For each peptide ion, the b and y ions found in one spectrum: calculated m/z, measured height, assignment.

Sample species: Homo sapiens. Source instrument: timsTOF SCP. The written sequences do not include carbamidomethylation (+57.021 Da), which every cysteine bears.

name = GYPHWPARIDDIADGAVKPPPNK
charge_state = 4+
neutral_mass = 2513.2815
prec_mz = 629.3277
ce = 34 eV
340.708=0.802 (y6 2+)
358.208=0.538 (y3)
390.242=0.406 (y7 2+)
455.204=0.953 (b4)
455.261=0.924 (y4)
552.314=0.717 (y5)
597.296=0.679 (b10 2+)
641.283=0.670 (b5)
661.359=0.292 (y13 2+)
680.409=0.755 (y6)
832.894=0.736 (b15 2+)
917.947=1.000 (b17 2+)
937.510=0.642 (y18 2+)
1093.600=0.585 (y11)

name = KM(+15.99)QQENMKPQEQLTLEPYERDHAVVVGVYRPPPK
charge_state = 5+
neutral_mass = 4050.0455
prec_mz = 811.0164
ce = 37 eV
341.218=0.492 (y3)
438.271=0.682 (y4)
506.801=1.000 (y9 2+)
532.255=0.621 (b4)
556.335=0.826 (y10 2+)
594.372=0.462 (y5)
641.388=0.197 (y12 2+)
661.297=0.144 (b5)
709.917=0.795 (y13 2+)
757.436=0.599 (y6)
856.504=0.265 (y7)
906.381=0.591 (b7)
913.525=0.667 (y8)
922.456=0.144 (b15 2+)
986.977=0.515 (b16 2+)
1012.594=0.167 (y9)
1034.476=0.273 (b8)
1040.060=0.379 (y18 2+)

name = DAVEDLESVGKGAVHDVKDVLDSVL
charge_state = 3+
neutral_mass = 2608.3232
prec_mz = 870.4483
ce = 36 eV
286.140=0.814 (b3)
415.182=0.653 (b4)
530.209=0.500 (b5)
643.293=0.476 (b6)
772.336=0.750 (b7)
859.368=0.661 (b8)
925.468=1.000 (b18 2+)
1032.516=0.226 (b20 2+)
1162.603=0.524 (y22 2+)
1271.611=0.161 (b13)

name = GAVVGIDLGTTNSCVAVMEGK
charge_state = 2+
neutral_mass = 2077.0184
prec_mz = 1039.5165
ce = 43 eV
327.203=0.556 (b4)
333.177=0.410 (y3)
384.224=0.562 (b5)
464.217=0.625 (y4)
497.308=0.625 (b6)
563.286=1.000 (y5)
612.335=0.444 (b7)
634.323=0.479 (y6)
725.419=0.375 (b8)
733.391=0.493 (y7)
782.441=0.833 (b9)
883.488=0.306 (b10)
893.422=0.285 (y8)
1195.545=0.382 (y11)
1353.614=0.535 (y13)
1466.698=0.646 (y14)